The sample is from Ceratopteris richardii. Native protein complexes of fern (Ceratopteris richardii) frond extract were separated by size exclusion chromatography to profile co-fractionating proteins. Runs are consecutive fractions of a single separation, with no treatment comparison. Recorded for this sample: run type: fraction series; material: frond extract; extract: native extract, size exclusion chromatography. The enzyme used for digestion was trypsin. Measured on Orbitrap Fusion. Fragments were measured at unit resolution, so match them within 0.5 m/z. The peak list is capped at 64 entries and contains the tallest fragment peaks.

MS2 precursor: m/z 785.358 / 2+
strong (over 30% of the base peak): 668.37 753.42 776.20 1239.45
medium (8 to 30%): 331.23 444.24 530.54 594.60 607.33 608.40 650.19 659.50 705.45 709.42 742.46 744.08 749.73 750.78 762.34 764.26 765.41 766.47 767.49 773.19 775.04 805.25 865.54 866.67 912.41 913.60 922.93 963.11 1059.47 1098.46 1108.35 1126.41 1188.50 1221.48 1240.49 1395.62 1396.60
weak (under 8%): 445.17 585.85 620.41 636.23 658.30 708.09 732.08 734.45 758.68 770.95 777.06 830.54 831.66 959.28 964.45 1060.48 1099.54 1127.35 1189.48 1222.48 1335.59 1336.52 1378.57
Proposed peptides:
- AYFEM(+15.99)M(+15.99)GTYLGVR, probability 0.99
Modifications: oxidation on M5 and oxidation on M6; Calculated monoisotopic mass: 1568.7003 Da; Matched intensity: 57%; Cleavages seen: 10 of 12; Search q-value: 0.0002; Taxon: Ceratopteris richardii; Measured neutral mass: 1568.701 Da; Residues whose order the peaks leave open: G7-T8, G11-V12
Fragment matches: 331.23 y3, 444.24 y4, 585.85 y10-H2O(2+), 607.33 y5, 608.40 y5 iso1, 658.30 b5, 668.37 y11(2+), 749.73 y12(2+), 765.41 y7, 766.47 y7 iso1, 776.20 p-H2O(2+), 805.25 b6, 912.41 y8, 913.60 y8 iso1, 1059.47 y9, 1060.48 y9 iso1, 1108.35 b9-H2O, 1126.41 b9, 1127.35 b9 iso1, 1188.50 y10, 1189.48 y10 iso1, 1221.48 b10-H2O, 1239.45 b10, 1240.49 b10 iso1, 1335.59 y11, 1378.57 b12-NH3, 1395.62 b12, 1396.60 b12 iso1